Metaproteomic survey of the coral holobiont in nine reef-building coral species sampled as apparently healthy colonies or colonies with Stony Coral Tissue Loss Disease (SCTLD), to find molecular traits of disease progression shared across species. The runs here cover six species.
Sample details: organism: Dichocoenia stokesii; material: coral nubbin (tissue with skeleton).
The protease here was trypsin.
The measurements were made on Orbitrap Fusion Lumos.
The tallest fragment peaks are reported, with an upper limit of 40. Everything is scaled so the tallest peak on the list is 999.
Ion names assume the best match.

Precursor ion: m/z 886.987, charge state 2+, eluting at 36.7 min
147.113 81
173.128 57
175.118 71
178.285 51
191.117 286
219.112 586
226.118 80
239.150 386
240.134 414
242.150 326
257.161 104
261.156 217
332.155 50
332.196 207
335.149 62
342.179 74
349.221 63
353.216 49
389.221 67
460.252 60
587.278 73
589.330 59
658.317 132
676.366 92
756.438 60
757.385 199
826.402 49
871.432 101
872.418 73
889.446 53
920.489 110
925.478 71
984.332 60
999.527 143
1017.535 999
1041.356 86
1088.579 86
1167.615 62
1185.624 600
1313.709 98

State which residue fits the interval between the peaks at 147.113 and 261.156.
A difference of 114.043 is observed; it matches asparagine (N), residue mass 114.043.

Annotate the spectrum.
  147.113 y1
  191.117 a2
  219.112 b2
  242.150 int IQ
  257.161 int QK
  261.156 y2
  332.196 b3
  342.179 int PPF
  389.221 int FIQ
  460.252 b4
  587.278 int PPFSGT
  589.330 y6
  676.366 y7
  756.438 b7
  920.489 y9
  999.527 y10-H2O
  1017.535 y10
  1088.579 y11
  1167.615 b11-NH3
  1185.624 y12
  1313.709 y13

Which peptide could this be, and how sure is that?
#1 AFIQKPAPPFSGTAVNK, confident

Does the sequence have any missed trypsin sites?
None present.

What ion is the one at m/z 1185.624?
The ion at m/z 1185.624 is y12, corresponding to the last 12 residues (PAPPFSGTAVNK), charge 1+.